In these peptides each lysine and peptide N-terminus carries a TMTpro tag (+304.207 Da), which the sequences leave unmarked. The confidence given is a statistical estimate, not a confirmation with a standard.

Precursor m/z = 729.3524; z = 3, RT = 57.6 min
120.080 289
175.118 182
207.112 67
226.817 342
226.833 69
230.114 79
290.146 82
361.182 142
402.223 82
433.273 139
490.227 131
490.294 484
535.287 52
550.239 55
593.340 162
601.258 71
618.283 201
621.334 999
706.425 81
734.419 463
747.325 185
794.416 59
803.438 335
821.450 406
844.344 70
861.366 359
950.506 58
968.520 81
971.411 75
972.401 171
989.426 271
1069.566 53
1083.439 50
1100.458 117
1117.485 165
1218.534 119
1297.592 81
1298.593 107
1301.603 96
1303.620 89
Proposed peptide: QGMISFTQQNEQEADR
Certainty: confident
Molecular formula: C84[13C]7H145N25[15N]2O33S
Monoisotopic mass: 2185.0394 Da
Mass error: -1.9 ppm
Matched intensity: 85%
Backbone bonds with an ion: 15 of 15
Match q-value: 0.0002
Neutral mass: 2185.035 Da
Order not shown by the fragments: none
What each peak is:
m/z 175.12: y1
m/z 290.15: y2
m/z 361.18: y3
m/z 490.23: y4
m/z 618.28: y5
m/z 747.33: y6
m/z 861.37: y7
m/z 989.43: y8
m/z 1117.49: y9
m/z 1218.53: y10
m/z 433.27: b1
m/z 490.29: b2
m/z 621.33: b3
m/z 734.42: b4
m/z 821.45: b5
m/z 968.52: b6
m/z 1069.57: b7
m/z 601.26: y5-NH3
m/z 844.34: y7-NH3
m/z 971.41: y8-H2O
m/z 972.40: y8-NH3
m/z 1100.46: y9-NH3
m/z 550.24: y9-H2O^2+
m/z 803.44: b5-H2O
m/z 950.51: b6-H2O
m/z 593.34: a3
m/z 706.43: a4
m/z 230.11: int. TQ
m/z 120.08: imm(F)

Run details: Digestion of the proteins employed trypsin. The instrument in this experiment was Orbitrap Fusion Lumos.